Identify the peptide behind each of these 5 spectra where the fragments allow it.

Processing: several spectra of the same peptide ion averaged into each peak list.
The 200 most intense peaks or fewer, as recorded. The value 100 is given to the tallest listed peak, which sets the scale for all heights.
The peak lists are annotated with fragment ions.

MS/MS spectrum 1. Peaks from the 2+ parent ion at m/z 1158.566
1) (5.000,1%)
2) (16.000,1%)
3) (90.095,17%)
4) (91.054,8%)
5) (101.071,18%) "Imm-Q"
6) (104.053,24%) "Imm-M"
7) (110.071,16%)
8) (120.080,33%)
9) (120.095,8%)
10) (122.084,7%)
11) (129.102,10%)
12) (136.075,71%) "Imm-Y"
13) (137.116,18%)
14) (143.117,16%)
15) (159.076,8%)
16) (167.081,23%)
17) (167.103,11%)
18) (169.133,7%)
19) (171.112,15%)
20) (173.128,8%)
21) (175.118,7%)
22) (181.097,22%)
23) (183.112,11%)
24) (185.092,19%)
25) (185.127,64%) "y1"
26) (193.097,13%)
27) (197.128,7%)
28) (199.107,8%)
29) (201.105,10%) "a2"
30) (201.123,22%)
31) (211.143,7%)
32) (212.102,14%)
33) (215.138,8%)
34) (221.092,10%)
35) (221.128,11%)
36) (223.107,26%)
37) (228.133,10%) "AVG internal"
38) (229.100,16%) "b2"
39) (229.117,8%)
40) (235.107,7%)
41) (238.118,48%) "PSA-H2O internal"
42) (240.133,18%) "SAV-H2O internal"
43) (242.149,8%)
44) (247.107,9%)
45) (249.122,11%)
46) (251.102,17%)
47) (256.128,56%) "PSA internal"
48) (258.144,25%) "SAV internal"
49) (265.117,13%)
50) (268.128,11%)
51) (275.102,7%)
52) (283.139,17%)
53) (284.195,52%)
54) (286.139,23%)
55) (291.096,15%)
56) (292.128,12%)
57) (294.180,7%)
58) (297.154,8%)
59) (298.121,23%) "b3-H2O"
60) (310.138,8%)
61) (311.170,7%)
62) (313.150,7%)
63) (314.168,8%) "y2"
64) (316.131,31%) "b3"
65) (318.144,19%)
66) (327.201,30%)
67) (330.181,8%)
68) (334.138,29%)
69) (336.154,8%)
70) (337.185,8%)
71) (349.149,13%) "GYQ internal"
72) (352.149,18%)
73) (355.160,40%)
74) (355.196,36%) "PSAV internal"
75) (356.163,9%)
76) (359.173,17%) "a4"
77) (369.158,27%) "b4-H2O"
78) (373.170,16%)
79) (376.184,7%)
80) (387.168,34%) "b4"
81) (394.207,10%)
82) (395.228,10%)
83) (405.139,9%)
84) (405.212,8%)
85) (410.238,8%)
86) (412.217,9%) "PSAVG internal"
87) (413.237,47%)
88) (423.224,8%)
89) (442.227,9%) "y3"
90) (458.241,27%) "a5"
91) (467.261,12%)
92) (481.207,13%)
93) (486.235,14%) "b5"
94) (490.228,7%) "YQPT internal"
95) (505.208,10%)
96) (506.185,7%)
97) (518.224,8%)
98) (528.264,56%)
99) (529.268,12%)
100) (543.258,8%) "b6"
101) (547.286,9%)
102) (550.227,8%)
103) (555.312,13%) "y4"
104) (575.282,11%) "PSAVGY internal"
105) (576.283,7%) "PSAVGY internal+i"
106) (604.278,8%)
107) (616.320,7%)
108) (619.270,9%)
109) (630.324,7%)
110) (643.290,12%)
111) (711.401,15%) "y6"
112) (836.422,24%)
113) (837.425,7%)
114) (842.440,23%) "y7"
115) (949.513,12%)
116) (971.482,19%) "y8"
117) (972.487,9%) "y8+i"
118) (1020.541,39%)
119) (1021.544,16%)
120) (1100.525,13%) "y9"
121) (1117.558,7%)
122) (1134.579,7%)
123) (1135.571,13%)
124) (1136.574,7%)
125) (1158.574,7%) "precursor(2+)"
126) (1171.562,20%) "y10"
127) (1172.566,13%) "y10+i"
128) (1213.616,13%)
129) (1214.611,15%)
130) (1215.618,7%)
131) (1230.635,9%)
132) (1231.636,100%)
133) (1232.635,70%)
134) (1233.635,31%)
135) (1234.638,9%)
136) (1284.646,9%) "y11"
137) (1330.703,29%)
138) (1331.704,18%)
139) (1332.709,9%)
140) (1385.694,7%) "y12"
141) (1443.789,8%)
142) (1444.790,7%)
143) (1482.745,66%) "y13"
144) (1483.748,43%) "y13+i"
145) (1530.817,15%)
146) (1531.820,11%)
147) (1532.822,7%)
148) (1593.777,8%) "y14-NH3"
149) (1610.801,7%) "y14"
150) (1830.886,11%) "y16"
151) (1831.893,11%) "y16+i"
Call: MPSAVGYQPTLAEEMGVLQER(+10.01)
Match confidence: firm
Elemental formula: C93[13C]6H160N22[15N]4O33S2; Monoisotopic mass: 2315.1165 Da; Protein's organism: Escherichia coli

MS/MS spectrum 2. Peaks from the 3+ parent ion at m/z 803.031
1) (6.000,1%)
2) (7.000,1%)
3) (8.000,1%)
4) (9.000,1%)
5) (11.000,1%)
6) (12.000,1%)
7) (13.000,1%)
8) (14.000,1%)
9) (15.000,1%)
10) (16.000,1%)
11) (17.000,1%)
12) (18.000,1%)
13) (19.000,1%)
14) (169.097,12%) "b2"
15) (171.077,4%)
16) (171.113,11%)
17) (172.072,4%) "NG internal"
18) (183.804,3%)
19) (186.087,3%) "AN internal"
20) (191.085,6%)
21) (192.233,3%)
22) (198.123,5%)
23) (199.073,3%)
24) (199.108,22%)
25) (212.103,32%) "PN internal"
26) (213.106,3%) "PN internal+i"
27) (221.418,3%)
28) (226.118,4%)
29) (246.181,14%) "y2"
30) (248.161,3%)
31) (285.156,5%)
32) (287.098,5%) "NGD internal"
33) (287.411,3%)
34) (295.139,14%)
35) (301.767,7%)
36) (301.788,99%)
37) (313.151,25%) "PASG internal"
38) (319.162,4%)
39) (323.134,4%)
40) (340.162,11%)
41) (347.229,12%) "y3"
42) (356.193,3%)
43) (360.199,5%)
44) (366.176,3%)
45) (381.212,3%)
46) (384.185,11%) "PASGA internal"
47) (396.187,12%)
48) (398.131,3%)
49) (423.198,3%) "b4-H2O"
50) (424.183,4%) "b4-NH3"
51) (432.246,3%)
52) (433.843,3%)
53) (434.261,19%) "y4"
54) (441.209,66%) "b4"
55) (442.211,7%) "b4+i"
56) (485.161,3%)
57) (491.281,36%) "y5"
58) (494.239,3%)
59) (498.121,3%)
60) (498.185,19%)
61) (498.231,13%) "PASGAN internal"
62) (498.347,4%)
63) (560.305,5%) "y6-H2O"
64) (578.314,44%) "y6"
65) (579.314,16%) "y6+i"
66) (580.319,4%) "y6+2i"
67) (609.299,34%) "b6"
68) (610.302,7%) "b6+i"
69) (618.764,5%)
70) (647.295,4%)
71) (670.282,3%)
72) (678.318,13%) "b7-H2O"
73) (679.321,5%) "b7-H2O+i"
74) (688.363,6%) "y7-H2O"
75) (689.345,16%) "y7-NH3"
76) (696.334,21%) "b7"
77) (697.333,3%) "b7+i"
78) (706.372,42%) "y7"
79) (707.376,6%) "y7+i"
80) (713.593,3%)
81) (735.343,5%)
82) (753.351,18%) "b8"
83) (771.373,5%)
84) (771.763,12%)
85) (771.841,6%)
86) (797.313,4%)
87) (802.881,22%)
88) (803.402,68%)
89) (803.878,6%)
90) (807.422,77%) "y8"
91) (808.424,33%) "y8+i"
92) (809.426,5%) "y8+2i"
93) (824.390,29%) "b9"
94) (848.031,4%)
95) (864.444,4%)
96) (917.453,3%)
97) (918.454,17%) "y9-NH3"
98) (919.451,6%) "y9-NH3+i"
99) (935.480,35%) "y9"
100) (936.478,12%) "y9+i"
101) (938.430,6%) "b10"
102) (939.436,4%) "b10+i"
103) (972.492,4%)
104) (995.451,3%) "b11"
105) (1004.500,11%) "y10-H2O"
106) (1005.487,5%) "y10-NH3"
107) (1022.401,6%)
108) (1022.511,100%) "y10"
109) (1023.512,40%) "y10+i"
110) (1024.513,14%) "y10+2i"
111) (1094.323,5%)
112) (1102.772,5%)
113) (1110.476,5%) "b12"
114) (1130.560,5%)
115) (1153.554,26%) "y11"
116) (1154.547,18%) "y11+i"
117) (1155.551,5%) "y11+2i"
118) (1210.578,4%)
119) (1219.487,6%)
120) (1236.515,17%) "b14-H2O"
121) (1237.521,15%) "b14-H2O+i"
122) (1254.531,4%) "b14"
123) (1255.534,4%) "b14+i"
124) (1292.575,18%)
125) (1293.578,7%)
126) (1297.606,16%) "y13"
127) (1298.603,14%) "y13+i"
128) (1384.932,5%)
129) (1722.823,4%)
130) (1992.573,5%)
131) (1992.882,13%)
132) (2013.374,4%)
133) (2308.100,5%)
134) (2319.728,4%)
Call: APNT(+57.02)PASGANGDGSMSQTQSGSTVK
Match confidence: firm
Elemental formula: C94H155N31O41S; Monoisotopic mass: 2406.0717 Da

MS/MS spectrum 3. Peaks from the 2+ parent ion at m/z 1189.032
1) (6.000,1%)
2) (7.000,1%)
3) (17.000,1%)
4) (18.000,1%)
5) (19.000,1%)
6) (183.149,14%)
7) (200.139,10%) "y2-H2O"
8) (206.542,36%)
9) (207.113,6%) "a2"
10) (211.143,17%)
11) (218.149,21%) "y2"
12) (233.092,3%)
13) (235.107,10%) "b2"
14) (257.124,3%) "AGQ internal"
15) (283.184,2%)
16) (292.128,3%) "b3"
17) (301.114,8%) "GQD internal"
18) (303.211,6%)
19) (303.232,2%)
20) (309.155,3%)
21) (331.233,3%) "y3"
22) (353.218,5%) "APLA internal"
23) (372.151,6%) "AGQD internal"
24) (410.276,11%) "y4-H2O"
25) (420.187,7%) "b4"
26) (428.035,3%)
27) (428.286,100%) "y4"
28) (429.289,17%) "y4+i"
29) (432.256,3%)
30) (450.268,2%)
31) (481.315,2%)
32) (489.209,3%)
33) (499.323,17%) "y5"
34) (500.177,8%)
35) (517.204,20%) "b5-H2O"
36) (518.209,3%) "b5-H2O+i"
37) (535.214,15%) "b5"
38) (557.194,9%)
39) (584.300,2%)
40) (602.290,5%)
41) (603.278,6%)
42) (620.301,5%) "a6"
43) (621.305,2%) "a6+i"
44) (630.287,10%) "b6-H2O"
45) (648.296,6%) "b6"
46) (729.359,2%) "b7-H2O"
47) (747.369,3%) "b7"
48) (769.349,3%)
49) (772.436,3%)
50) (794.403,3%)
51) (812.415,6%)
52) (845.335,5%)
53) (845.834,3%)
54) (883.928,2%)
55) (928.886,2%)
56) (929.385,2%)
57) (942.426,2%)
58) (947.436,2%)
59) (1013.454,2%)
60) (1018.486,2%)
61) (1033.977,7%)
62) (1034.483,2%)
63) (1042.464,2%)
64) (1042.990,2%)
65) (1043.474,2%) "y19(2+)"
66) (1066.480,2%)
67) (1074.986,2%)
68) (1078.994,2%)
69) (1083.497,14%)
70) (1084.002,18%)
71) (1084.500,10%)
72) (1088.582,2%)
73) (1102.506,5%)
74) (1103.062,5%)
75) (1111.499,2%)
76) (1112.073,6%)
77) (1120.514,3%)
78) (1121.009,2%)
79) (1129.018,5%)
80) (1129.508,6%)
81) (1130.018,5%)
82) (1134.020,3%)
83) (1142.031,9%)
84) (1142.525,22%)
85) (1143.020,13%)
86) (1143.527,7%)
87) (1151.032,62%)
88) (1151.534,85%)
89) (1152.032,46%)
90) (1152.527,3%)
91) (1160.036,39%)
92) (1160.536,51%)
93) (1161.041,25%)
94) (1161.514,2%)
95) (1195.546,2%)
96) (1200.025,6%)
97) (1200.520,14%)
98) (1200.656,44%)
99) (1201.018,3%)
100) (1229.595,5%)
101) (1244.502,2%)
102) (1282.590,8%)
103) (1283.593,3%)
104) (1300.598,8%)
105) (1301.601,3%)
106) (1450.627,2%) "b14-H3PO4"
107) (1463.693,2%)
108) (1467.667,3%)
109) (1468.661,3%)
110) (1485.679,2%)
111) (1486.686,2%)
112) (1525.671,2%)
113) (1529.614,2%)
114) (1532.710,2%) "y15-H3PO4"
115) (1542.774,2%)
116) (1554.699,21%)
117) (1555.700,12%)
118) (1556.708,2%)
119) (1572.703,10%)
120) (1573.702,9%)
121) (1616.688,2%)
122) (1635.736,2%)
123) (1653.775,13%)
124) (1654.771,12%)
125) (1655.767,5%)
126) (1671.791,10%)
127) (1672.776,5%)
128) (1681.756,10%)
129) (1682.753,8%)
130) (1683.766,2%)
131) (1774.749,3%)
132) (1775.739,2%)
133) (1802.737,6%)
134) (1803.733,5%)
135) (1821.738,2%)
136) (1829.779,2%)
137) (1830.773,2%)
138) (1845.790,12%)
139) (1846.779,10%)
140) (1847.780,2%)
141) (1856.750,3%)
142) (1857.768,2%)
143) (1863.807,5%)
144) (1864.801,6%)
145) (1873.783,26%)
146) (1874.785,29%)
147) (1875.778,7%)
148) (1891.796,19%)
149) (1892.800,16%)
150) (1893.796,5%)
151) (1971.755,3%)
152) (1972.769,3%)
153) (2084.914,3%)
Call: YAGQDIVSNASC(+57.02)TT(+79.97)NCLAPLAK
Match confidence: tentative
Not ruled out: YAGQDIVSNASC(+57.02)T(+79.97)TNCLAPLAK - speculative; YAGQDIVS(+79.97)NASC(+57.02)TTNCLAPLAK - speculative; YAGQDIVSNAS(+79.97)C(+57.02)TTNCLAPLAK - speculative
These differ only in where the modification sits.
Protein's organism: Escherichia coli

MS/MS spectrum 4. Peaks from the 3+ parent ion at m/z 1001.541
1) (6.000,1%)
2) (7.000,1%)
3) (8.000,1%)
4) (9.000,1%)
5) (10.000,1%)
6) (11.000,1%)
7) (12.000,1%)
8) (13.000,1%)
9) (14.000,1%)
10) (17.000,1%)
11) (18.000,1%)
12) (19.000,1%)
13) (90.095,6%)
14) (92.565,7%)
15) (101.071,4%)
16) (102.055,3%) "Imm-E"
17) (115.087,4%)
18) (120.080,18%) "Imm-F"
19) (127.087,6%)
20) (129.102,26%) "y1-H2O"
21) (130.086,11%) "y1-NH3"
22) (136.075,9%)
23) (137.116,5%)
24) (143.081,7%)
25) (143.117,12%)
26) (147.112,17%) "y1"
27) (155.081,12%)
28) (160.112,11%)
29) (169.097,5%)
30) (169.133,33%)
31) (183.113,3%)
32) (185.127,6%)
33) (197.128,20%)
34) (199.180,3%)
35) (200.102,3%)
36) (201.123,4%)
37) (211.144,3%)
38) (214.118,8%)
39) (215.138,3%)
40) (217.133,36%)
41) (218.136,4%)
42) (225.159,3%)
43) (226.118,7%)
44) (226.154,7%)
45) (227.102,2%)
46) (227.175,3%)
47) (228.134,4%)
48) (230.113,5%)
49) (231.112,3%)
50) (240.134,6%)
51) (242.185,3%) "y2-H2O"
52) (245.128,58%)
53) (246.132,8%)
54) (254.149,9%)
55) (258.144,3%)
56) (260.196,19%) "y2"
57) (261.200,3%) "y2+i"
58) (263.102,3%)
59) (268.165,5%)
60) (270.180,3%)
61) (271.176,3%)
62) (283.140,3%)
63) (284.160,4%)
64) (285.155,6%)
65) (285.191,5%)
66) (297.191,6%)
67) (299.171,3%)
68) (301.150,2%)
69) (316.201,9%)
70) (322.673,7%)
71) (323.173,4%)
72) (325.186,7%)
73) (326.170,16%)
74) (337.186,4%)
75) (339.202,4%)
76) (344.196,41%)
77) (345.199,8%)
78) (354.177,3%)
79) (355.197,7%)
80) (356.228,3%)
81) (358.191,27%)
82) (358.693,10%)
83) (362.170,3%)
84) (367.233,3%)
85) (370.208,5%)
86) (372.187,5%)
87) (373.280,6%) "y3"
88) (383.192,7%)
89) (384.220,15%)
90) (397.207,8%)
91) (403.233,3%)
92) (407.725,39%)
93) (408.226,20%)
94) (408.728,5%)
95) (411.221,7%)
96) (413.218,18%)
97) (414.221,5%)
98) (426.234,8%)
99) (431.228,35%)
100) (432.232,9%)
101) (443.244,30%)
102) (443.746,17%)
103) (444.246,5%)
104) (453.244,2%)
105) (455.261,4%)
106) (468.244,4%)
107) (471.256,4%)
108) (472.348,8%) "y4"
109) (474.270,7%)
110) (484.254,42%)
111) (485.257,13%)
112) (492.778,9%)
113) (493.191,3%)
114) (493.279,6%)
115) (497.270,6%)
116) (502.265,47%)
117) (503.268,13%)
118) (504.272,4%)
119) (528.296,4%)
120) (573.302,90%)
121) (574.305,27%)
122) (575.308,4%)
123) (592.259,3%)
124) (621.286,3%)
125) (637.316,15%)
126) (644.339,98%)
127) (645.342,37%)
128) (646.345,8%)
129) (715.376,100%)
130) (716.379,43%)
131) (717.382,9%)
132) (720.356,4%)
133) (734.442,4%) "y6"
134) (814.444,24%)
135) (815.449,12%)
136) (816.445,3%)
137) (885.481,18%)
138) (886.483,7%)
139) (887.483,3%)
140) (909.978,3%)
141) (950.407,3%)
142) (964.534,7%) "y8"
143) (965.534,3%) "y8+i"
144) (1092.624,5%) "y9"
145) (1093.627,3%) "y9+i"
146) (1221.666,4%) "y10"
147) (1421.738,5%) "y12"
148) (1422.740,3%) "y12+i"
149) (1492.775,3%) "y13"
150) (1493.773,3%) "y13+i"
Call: FGVSA(+42.05)AAAVAVAAGPVEAAEEKTEFDVILK
Match confidence: good
Elemental formula: C137H220N32O43; Monoisotopic mass: 3001.6012 Da; Protein's organism: Escherichia coli

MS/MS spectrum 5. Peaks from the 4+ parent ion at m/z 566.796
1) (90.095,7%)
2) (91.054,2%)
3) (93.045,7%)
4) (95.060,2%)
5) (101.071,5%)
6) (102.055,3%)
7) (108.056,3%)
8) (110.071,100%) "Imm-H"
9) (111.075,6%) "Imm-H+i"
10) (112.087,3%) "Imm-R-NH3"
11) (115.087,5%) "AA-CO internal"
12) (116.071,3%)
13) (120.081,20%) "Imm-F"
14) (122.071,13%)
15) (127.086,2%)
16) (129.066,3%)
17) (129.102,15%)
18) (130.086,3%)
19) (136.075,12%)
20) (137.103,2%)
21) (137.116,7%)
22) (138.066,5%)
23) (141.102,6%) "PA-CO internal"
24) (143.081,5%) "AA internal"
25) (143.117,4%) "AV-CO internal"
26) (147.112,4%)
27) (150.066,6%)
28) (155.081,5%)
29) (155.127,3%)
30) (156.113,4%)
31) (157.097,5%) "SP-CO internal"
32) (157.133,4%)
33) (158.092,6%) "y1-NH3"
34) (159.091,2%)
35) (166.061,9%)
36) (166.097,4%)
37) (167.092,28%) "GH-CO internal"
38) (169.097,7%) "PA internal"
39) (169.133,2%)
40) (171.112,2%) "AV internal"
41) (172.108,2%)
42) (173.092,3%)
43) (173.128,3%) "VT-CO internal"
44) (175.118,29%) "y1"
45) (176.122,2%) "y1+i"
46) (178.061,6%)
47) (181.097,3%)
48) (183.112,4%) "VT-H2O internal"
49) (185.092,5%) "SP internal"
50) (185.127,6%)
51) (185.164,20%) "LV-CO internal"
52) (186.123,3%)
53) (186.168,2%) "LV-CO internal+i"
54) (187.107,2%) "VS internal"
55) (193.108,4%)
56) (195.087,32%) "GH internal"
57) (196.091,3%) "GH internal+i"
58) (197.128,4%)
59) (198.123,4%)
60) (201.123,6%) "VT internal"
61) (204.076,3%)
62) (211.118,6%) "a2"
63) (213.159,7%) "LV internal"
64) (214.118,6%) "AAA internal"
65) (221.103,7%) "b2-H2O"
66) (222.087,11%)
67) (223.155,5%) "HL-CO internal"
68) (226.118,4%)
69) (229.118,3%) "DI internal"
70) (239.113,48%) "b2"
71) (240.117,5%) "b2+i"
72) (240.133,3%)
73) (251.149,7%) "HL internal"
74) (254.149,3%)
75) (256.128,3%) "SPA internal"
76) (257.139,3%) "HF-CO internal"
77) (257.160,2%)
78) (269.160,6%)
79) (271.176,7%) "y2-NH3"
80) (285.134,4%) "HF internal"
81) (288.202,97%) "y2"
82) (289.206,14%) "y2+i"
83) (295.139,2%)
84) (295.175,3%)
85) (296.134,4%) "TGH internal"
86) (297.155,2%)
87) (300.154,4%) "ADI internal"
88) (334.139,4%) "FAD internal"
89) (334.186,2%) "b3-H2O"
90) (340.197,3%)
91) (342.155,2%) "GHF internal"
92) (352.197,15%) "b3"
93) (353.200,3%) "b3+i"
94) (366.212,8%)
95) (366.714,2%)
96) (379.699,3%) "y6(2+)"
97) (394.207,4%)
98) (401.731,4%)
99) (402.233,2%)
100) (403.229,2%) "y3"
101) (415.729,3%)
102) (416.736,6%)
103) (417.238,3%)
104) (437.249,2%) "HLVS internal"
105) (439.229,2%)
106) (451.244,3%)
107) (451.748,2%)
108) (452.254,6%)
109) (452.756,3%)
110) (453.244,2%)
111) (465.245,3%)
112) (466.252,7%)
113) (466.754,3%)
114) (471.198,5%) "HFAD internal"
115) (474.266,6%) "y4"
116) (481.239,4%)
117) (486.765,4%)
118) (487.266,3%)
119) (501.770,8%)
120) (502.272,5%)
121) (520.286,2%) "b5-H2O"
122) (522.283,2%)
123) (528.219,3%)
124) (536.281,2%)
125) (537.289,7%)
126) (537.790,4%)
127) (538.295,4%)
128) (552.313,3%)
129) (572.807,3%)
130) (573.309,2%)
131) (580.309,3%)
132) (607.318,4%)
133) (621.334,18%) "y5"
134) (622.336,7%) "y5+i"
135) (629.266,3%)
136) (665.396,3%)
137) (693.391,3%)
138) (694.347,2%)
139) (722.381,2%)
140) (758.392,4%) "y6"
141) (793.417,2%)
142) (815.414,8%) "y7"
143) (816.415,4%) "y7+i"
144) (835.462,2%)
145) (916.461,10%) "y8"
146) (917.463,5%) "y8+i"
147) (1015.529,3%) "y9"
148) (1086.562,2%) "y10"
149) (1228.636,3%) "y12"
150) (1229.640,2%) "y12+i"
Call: THLVSPAM(+57.02)AAAAAVTGHFADIR
Match confidence: firm
Elemental formula: C99H158N30O29S; Monoisotopic mass: 2263.1532 Da; Protein's organism: Escherichia coli

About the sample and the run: Organism(s): Escherichia coli. Fragmentation | HCD.